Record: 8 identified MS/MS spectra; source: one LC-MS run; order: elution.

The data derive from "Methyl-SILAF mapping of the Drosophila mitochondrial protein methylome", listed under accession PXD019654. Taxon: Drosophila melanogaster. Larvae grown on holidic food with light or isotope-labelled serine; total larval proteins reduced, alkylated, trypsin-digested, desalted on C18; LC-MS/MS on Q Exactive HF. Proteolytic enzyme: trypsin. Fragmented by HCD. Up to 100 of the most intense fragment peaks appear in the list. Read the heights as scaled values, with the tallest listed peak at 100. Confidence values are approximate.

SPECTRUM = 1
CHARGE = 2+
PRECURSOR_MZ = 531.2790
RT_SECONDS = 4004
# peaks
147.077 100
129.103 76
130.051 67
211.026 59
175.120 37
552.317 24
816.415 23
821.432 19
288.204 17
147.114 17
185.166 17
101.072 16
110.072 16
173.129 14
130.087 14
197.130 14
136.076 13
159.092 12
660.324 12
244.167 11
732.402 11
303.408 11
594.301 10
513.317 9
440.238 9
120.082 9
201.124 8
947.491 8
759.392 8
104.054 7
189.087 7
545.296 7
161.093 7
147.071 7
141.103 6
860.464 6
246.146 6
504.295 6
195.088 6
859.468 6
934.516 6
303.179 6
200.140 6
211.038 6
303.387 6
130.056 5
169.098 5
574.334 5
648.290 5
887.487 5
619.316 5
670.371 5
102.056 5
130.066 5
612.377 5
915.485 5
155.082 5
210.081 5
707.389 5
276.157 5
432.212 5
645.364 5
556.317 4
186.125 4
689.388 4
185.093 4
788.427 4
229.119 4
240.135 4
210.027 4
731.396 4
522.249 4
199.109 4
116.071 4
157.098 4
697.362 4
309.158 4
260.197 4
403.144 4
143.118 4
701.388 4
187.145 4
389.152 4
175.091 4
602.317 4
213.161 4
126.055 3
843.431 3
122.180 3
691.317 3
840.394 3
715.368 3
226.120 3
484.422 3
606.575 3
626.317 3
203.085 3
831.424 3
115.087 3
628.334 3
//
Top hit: TSDKLDVGVQ (99%)
PTMs: none
Observed mass: 1060.543 Da
Interpreted peaks: {"y1": 147.077, "y2": 246.146, "b2": 189.087, "b4": 432.212, "b5": 545.296, "b6": 660.324, "b7": 759.392, "b8": 816.415, "b9": 915.485, "y1-NH3": 130.051, "y2-NH3": 229.119, "a2": 161.093, "a7": 731.396, "a9": 887.487, "Imm-Q": 101.072}

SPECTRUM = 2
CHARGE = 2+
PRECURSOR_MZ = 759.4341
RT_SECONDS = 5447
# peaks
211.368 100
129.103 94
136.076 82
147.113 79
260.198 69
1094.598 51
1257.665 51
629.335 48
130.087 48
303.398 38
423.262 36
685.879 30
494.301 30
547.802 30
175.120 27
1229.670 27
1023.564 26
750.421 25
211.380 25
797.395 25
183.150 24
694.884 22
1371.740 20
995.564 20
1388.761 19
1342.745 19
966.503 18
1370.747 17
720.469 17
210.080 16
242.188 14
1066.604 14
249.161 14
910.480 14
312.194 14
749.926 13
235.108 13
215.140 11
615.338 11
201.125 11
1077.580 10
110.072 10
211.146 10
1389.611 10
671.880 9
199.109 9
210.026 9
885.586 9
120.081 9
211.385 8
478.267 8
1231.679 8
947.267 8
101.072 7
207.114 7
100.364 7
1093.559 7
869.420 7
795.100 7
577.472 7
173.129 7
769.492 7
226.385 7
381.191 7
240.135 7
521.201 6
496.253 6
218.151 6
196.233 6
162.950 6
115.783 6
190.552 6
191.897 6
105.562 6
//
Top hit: KPNERGDLIAYLK isolated at M+1 (99%)
PTMs: none
Observed mass: 1516.854 Da (M+1 peak)
Interpreted peaks: {"y1": 147.113, "y2": 260.198, "y3": 423.262, "y4": 494.301, "y6": 720.469, "y12": 1388.761, "y12^2": 694.884, "b7": 797.395, "b8": 910.480, "b9": 1023.564, "b10": 1094.598, "b10^2": 547.802, "b11": 1257.665, "b11^2": 629.335, "b12": 1370.747, "b12^2": 685.879, "y1-H2O": 129.103, "y1-NH3": 130.087, "y2-H2O": 242.188, "y12-NH3": 1371.740, "b10-NH3": 1077.580, "a9": 995.564, "a10": 1066.604, "a11": 1229.670, "a12": 1342.745, "prec-H2O^2": 749.926, "prec-NH3^2": 750.421, "internal AY-CO": 207.114, "internal AY": 235.108, "Imm-Y": 136.076}

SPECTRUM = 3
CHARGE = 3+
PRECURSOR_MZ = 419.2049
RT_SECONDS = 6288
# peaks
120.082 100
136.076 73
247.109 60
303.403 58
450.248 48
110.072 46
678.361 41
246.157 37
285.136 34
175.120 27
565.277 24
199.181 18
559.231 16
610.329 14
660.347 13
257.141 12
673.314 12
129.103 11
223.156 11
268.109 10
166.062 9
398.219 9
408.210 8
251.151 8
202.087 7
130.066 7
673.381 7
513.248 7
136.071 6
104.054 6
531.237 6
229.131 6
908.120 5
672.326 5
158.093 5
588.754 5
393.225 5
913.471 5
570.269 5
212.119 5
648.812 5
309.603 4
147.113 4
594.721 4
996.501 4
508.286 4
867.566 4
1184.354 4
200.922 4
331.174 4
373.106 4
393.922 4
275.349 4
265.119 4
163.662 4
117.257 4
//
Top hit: EYFHLDGFAR isolated at M+1 (99%)
PTMs: none
Observed mass: 1254.593 Da (M+1 peak)
Interpreted peaks: {"y1": 175.120, "y2": 246.157, "y3": 393.225, "y4": 450.248, "y5": 565.277, "y6": 678.361, "y7^2": 408.210, "y1-NH3": 158.093, "y2-NH3": 229.131, "y6-H2O": 660.347, "y6-NH3^2": 331.174, "b4-H2O": 559.231, "a2": 265.119, "internal HL-CO": 223.156, "internal HL": 251.151, "internal FH-CO": 257.141, "internal FH": 285.136, "internal FHL": 398.219, "internal FHLD": 513.248, "Imm-H": 110.072, "Imm-F": 120.082, "Imm-Y": 136.076}

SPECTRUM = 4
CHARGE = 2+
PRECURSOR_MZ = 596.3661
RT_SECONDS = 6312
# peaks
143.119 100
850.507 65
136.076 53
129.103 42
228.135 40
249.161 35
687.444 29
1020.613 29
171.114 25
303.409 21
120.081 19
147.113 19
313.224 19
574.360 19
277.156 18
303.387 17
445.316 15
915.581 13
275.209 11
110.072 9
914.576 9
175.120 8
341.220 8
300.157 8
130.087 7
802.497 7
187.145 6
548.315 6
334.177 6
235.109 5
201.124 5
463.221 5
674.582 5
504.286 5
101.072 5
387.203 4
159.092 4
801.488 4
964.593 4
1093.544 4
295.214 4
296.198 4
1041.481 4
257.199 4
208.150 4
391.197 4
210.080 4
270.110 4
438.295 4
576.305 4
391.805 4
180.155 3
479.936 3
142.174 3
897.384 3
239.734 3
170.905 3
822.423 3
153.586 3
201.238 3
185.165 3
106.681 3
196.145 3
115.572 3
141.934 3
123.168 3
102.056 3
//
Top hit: GLGIYLEGLKK isolated at M+1 (99%)
PTMs: none
Observed mass: 1190.718 Da (M+1 peak)
Interpreted peaks: {"y1": 147.113, "y2": 275.209, "y4": 445.316, "y5": 574.360, "y6": 687.444, "y7": 850.507, "y9": 1020.613, "b2": 171.114, "b3": 228.135, "b4": 341.220, "b5": 504.286, "y1-H2O": 129.103, "y1-NH3": 130.087, "y2-H2O": 257.199, "a2": 143.119, "a4": 313.224, "internal IY-CO": 249.161, "internal IY": 277.156, "internal LEG": 300.157, "internal GIY": 334.177, "internal YLEG": 463.221, "Imm-E": 102.056, "Imm-Y": 136.076}

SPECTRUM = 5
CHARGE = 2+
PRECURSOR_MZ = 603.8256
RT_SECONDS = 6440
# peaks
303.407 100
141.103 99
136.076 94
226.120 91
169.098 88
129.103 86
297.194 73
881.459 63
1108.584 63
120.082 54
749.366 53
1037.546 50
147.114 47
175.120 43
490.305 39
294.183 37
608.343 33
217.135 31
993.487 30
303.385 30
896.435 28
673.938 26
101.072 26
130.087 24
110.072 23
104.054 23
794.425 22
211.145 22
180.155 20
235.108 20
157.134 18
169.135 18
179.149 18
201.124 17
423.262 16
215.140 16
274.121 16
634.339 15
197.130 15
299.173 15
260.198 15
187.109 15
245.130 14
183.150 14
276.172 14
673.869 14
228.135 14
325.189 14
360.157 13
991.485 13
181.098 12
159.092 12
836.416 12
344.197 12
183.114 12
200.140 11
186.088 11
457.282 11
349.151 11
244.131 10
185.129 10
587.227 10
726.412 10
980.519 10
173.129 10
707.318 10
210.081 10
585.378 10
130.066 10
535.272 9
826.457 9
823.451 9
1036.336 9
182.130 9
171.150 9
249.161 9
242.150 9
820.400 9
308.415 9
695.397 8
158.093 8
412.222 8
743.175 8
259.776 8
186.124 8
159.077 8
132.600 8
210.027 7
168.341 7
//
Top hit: PAGVSWGQYLK isolated at M+1 (99%)
PTMs: none
Observed mass: 1205.637 Da (M+1 peak)
Interpreted peaks: {"y1": 147.114, "y2": 260.198, "y3": 423.262, "y5": 608.343, "y6": 794.425, "y7": 881.459, "y8": 980.519, "y9": 1037.546, "y10": 1108.584, "b2": 169.098, "b3": 226.120, "b4": 325.189, "b5": 412.222, "y1-H2O": 129.103, "y1-NH3": 130.087, "a2": 141.103, "a4": 297.194, "internal AGV": 228.135, "internal GVS": 244.131, "internal GQY": 349.151, "Imm-Q": 101.072, "Imm-Y": 136.076, "Imm-W": 159.092}

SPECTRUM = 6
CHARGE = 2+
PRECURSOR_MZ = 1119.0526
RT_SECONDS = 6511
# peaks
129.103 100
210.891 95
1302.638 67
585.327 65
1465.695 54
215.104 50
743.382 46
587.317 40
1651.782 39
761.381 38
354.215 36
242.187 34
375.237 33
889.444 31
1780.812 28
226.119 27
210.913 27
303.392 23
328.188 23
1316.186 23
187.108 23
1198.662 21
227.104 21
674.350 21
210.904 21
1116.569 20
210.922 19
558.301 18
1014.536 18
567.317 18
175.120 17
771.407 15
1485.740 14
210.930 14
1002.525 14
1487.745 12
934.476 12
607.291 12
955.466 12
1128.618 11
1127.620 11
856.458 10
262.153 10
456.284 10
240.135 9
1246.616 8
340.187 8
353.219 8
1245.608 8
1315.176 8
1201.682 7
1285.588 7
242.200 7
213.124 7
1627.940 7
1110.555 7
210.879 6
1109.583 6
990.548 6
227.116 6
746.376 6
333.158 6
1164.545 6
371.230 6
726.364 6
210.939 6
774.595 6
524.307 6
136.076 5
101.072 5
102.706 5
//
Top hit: DVLKEWYGENIQSSPDLSR isolated at M+1 (99%)
PTMs: none
Observed mass: 2236.091 Da (M+1 peak)
Interpreted peaks: {"y1": 175.120, "y2": 262.153, "y3": 375.237, "y5": 587.317, "y6": 674.350, "y7": 761.381, "y8": 889.444, "y9": 1002.525, "y10": 1116.569, "y11": 1245.608, "y12": 1302.638, "y13": 1465.695, "y14": 1651.782, "y15": 1780.812, "b2": 215.104, "b3": 328.188, "b4": 456.284, "b5": 585.327, "b6": 771.407, "b7": 934.476, "b5-H2O": 567.317, "a2": 187.108, "internal LK": 242.187, "internal LKE-H2O": 353.219, "internal LKE": 371.230, "internal KEWY": 607.291, "Imm-Q": 101.072, "Imm-Y": 136.076, "y11+i": 1246.616}

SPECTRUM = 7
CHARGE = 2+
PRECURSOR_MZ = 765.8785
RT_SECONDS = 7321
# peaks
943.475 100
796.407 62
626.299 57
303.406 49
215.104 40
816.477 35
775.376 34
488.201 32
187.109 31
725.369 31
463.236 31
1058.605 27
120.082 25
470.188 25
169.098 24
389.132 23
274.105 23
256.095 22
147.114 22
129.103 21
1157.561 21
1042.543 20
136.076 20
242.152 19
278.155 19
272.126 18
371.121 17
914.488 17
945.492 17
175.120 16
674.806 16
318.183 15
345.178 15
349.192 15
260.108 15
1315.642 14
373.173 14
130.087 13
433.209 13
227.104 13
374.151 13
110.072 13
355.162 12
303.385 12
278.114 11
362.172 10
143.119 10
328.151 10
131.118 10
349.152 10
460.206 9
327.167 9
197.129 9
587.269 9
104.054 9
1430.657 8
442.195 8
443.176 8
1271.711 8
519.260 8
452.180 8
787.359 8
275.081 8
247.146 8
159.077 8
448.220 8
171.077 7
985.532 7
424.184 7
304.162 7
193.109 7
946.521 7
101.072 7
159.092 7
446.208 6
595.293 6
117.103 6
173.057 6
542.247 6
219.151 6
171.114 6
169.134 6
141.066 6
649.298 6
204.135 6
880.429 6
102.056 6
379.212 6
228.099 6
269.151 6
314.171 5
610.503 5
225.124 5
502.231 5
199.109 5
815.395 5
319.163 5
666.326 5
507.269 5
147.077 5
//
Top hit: VDGTDVFAVYNAMK isolated at M+1 (99%)
PTMs: none
Observed mass: 1529.742 Da (M+1 peak)
Interpreted peaks: {"y1": 147.114, "y2": 278.155, "y3": 349.192, "y4": 463.236, "y5": 626.299, "y6": 725.369, "y7": 796.407, "y8": 943.475, "y9": 1042.543, "y10": 1157.561, "y12": 1315.642, "y13": 1430.657, "b2": 215.104, "b3": 272.126, "b4": 373.173, "b5": 488.201, "b6": 587.269, "y1-H2O": 129.103, "y1-NH3": 130.087, "y4-NH3": 446.208, "b4-H2O": 355.162, "b5-H2O": 470.188, "b8-H2O": 787.359, "a2": 187.109, "a4": 345.178, "a5": 460.206, "internal GT-H2O": 141.066, "internal AV-CO": 143.119, "internal GT": 159.077, "internal AV": 171.114, "internal DG": 173.057, "internal VF-CO": 219.151, "internal VF": 247.146, "internal DGT-H2O": 256.095, "internal DGT": 274.105, "internal YN": 278.114, "internal VFA": 318.183, "internal YNA": 349.152, "internal DVF": 362.172, "internal DGTD": 389.132, "internal DVFA": 433.209, "internal AVYN": 448.220, "Imm-M": 104.054, "Imm-F": 120.082, "Imm-Y": 136.076}

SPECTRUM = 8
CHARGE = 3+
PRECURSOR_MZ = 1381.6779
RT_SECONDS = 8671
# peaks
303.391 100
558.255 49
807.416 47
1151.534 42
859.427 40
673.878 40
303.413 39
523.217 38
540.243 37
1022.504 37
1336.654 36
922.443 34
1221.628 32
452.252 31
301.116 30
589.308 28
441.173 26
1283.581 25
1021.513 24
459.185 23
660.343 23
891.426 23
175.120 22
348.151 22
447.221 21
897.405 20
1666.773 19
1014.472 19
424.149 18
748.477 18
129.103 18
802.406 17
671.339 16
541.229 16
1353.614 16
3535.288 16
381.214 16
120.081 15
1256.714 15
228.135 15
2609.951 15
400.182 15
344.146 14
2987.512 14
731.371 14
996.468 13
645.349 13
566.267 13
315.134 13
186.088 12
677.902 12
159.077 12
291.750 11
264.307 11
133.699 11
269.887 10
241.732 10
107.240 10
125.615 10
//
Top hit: GTDGQVIDEVINDFKGPGIALGMFNTDDSIVDFAHASFK isolated at M+2 (85%)
PTMs: none
Observed mass: 4142.012 Da (M+2 peak)
Interpreted peaks: {"y3": 381.214, "y4": 452.252, "y5": 589.308, "y6": 660.343, "y7": 807.416, "y8": 922.443, "y9": 1021.513, "y11": 1221.628, "y12": 1336.654, "y15": 1666.773, "b2": 159.077, "b5": 459.185, "b6": 558.255, "b7": 671.339, "b10": 1014.472, "y1-H2O": 129.103, "b5-H2O": 441.173, "b6-H2O": 540.243, "b6-NH3": 541.229, "b9-H2O": 897.405, "b10-H2O": 996.468, "internal DGQ": 301.116, "internal DEV": 344.146, "internal DGQV": 400.182, "Imm-F": 120.081}